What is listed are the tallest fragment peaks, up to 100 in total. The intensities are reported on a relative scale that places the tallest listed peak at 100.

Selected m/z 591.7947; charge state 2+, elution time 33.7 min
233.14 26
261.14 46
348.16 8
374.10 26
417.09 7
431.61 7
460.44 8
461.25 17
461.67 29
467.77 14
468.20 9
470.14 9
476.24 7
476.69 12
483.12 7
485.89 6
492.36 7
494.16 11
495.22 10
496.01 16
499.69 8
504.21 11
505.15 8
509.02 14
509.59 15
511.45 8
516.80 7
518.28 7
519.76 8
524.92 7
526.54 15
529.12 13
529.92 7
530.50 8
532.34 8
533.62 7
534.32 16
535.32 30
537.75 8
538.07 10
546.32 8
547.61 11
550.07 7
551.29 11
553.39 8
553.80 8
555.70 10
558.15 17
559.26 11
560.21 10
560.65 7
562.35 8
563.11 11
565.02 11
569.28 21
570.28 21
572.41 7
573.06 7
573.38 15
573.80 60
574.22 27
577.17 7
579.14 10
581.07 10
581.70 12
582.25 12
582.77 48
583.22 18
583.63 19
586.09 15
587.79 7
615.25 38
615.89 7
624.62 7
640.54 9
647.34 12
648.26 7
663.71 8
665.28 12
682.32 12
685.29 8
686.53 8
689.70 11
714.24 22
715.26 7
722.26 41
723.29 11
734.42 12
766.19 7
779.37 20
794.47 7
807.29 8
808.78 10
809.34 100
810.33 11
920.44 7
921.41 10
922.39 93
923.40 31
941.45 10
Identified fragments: 665.28 -> y7+, 722.26 -> y8+, 809.34 -> y9+, 922.39 -> y10+, 461.67 -> y10++, 535.32 -> y11++, 261.14 -> b2+, 374.10 -> b3+, 461.25 -> b4+, 518.28 -> b5+, 807.29 -> b8+, 577.17 -> y6-NH3+, 233.14 -> a2+, 582.77 -> p-H2O++, 723.29 -> y8+ 13C, 810.33 -> y9+ 13C, 923.40 -> y10+ 13C
Assignment: LFISGACDASAK - firm
Modifications: none
Chemical formula: C51H83N13O17S
Monoisotopic mass: 1181.5751 Da
Share of listed intensity explained: 36%
Backbone bonds with an ion: 6 of 11
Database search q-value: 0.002
Species: Mus musculus

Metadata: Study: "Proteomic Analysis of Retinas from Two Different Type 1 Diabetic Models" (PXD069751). The sample material stems from Mus musculus. Proteins were cut into peptides with trypsin. The spectra come from Orbitrap Eclipse, and fragmentation was by CID. Fragment tolerance: 0.5 m/z.